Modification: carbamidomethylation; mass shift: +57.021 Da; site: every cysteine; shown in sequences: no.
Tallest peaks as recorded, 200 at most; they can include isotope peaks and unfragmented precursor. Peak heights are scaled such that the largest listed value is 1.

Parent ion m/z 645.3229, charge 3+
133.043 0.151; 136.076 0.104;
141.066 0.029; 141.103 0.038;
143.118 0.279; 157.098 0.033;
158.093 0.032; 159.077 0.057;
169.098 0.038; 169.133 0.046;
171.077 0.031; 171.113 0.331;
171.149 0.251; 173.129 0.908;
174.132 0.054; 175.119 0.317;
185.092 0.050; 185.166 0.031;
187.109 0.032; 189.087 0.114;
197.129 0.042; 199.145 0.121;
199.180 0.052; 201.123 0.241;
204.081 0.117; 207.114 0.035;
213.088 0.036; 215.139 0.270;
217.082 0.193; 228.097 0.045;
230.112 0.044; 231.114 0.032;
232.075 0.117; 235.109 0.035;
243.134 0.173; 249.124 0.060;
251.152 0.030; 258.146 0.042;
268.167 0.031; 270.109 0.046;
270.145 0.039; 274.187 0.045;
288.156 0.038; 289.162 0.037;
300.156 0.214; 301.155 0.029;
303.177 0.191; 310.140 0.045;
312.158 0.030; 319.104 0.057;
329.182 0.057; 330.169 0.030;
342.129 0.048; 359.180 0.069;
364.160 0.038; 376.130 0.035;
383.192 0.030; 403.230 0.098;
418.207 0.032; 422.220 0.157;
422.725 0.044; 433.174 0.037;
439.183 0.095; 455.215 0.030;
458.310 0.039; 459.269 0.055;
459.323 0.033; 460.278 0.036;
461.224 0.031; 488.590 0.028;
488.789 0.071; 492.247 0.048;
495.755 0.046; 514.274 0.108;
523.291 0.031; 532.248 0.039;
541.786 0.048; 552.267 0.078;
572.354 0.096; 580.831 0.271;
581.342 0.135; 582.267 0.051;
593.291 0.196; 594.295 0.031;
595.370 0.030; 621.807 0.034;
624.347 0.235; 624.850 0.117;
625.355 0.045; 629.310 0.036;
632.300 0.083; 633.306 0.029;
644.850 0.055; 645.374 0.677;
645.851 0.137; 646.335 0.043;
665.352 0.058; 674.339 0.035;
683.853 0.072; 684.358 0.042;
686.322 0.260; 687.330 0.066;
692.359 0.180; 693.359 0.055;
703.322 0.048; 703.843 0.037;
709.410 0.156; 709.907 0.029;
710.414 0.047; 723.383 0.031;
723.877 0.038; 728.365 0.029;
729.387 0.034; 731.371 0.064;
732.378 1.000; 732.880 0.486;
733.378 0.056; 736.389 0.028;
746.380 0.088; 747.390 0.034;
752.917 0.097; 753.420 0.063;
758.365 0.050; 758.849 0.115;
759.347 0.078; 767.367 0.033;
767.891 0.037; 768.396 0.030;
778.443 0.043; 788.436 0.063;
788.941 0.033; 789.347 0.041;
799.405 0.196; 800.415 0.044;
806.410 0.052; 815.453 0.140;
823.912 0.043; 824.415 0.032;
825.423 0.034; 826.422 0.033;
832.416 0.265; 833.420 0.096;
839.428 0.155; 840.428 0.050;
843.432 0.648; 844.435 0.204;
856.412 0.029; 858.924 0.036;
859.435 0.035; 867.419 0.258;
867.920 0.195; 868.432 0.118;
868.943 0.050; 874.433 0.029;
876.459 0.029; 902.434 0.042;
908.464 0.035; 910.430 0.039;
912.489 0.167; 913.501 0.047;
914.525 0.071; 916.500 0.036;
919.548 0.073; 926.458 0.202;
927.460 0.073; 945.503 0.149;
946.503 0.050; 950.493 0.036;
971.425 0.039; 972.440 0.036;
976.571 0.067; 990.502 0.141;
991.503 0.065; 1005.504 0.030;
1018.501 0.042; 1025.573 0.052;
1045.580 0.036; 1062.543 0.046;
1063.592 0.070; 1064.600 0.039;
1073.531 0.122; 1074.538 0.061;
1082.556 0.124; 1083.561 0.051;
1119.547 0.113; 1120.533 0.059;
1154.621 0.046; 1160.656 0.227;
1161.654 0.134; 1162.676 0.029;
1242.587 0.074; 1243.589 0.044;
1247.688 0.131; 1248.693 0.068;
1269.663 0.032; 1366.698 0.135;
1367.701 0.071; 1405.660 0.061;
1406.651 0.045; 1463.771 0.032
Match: TVSLQYCHITVNDLDR
Confidence: 90%
Mods: only the fixed ones; Error: +5.4 ppm; Explained intensity: 24%; Bond coverage: 12 of 15; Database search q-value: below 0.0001; From protein: Lyase (FRAAL2073, Q0RP13); Protein positions: 2-17; Organism: Frankia alni; Measured neutral mass: 1932.947 Da
Explained peaks: 133.043 immonium C(cam), 136.076 immonium Y, 158.093 y1-NH3, 173.129 a2, 174.132 a2 isotope, 175.119 y1, 201.123 b2, 270.145 b3-H2O, 288.156 b3, 329.182 int(SLQ), 403.230 y3, 492.247 int(SLQY), 541.786 y9++, 593.291 b10-H2O++, 621.807 y10++, 632.300 y5, 633.306 y5 isotope, 692.359 b6, 693.359 b6 isotope, 703.322 y11++, 731.371 y6, 758.365 y12-H2O++, 758.849 y12-NH3++, 759.347 y12-NH3++ isotope, 767.367 y12++, 823.912 y13++, 824.415 y13++ isotope, 832.416 y7, 833.420 y7 isotope, 867.419 y14++, 867.920 y14++ isotope, 945.503 y8, 946.503 y8 isotope, 971.425 b8-H2O, 1082.556 y9, 1083.561 y9 isotope, 1242.587 y10, 1243.589 y10 isotope, 1405.660 y11, 1406.651 y11 isotope

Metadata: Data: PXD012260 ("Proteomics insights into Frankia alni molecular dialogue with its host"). organism=Frankia alni ACN14a. The sample: strain: ACN14a. Digestion protease: trypsin. The mass spectrometer used for acquisition was Q Exactive.